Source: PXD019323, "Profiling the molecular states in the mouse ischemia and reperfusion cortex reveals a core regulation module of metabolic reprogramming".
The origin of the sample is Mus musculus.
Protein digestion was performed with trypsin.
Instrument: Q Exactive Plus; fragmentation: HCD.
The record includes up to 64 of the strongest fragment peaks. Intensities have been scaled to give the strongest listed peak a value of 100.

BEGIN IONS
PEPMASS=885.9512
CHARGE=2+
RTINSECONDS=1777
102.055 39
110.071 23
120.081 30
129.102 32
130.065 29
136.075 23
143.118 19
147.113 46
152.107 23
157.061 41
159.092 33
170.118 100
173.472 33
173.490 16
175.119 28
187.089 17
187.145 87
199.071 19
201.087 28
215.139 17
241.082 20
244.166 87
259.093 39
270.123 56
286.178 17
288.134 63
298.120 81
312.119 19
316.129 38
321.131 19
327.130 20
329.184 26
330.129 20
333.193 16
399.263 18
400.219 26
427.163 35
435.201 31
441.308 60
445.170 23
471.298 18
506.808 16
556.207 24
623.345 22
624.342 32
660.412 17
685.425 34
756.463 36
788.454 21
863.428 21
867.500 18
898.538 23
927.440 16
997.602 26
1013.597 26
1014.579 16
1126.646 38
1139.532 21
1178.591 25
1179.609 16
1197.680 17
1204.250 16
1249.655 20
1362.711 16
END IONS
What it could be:
1) EWEEAELQAK(hib)NLPK - highly likely, 90%
PTMs: hydroxyisobutyrylation on K10 | Precursor neutral mass: 1769.888 Da | Residues whose order the peaks leave open: E1-W2, L7-Q8, N11-L12
Labelled peaks: y1 = 147.113, y2 = 244.166, y4 = 471.298, y5 = 685.425, y6 = 756.463, y8 = 997.602, y9 = 1126.646, y10 = 1197.680, b2 = 316.129, b3 = 445.170, y1-H2O = 129.102, y7-NH3 = 867.500, b2-H2O = 298.120, b3-H2O = 427.163, b4-H2O = 556.207, a1 = 102.055, a2 = 288.134, internal EEA-H2O = 312.119, internal EEA = 330.129, internal AK(hib)N = 400.219, immonium W = 159.092